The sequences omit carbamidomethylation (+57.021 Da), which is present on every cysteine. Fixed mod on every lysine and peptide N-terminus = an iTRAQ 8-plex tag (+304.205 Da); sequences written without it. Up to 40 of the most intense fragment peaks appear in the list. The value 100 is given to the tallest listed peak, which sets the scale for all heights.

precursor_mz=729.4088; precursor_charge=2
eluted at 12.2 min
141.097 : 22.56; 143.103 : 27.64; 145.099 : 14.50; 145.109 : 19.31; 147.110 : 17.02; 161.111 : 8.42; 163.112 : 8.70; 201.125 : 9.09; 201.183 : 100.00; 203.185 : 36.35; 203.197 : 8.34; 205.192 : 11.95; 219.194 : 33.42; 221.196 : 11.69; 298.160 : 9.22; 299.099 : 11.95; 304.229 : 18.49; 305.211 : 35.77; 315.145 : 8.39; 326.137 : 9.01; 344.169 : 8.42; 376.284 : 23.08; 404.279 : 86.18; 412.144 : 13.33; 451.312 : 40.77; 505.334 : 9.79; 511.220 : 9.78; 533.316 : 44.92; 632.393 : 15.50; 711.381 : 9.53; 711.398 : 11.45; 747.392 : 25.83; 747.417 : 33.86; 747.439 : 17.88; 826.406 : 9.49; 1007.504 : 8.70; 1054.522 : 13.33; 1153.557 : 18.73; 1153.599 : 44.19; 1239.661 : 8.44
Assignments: 451.312: y1+, 711.398: y3+, 1054.522: y6+, 404.279: b1+, 533.316: b2+, 632.393: b3+, 747.417: b4+, 1007.504: b6+, 376.284: a1+, 505.334: a2+, 305.211: cleaved tag
Assignment: VEVDMEK (near certain, 98%)
Modifications: only the fixed ones; Molecular formula: C49[13C]14H108N14[15N]2O20S; Error: -1.8 ppm; Intensity explained: 37%

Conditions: The sample analysed here came from Rattus norvegicus. The sample: strain: Sprague-Dawley; material: whole brain tissue; time: 24 h after surgery; mixed groups: cecal ligation and puncture sepsis and sham surgery. Protease used: trypsin. Instrument for these spectra: TripleTOF 5600.